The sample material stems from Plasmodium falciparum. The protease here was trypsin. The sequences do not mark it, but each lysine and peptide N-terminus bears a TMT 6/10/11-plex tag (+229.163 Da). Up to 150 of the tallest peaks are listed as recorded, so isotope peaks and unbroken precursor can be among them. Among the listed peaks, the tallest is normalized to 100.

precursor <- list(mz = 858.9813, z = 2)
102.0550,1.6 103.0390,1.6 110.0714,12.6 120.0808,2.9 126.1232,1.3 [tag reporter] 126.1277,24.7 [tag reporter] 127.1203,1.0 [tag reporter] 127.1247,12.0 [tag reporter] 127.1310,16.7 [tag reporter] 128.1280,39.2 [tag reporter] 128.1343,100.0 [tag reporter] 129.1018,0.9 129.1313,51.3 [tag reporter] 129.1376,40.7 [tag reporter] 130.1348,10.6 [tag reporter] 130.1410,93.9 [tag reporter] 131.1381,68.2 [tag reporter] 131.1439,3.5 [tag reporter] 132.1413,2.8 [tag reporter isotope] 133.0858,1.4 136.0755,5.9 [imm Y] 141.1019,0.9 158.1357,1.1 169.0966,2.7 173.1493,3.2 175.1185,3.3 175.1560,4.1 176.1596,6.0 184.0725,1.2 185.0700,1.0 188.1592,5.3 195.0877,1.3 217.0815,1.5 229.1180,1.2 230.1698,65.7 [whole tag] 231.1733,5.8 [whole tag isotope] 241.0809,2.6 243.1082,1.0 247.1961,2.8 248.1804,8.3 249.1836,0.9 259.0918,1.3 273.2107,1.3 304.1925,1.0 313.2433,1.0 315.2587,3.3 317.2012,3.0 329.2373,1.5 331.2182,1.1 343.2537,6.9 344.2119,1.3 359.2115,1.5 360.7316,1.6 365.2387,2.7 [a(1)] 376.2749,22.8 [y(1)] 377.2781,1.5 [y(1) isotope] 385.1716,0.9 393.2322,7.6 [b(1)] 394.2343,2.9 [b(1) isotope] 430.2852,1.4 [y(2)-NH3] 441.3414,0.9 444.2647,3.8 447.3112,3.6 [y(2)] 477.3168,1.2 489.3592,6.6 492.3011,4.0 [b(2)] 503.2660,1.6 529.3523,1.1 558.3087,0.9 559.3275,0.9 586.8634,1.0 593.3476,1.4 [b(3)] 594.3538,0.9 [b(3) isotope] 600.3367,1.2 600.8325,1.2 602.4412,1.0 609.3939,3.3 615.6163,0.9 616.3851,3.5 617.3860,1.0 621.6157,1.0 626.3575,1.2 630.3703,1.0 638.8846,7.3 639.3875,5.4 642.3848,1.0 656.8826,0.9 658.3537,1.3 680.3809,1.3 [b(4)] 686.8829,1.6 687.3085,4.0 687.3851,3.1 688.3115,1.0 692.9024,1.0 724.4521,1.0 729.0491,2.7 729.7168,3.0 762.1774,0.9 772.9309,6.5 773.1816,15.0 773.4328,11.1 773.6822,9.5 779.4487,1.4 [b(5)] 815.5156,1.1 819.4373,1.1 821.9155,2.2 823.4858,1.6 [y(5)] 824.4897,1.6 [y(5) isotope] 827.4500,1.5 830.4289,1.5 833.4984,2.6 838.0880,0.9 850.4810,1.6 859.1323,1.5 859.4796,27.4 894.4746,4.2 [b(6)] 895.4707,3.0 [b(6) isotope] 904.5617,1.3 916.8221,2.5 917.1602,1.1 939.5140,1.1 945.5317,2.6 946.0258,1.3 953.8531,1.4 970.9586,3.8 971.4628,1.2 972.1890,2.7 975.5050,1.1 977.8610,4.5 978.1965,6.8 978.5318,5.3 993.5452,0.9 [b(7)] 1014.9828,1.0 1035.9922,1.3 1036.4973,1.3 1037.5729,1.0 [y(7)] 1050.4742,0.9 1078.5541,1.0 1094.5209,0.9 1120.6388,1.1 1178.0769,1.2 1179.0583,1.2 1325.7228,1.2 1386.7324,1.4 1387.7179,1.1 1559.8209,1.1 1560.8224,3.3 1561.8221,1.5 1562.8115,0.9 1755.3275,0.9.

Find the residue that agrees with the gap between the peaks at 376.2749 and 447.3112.
Gap: 71.0363 | Match: alanine (A) | Residue mass: 71.0371

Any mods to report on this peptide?
Modifications to report: none.

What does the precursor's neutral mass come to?
It is 1715.948 Da, since (m/z − 1.00728) × 2 gives that value.

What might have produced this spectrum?
YVTSVDVNYAK
ID confidence: 0.99

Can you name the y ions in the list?
y1, y2, y5 and y7.

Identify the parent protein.
DNA replication licensing factor MCM3 (PF3D7_0527000, Q8I3J5), residues 768 to 778.

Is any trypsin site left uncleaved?
No, none.

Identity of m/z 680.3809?
The signal at m/z 680.3809 is annotated b(4): the first 4 residues (YVTS), charge 1+.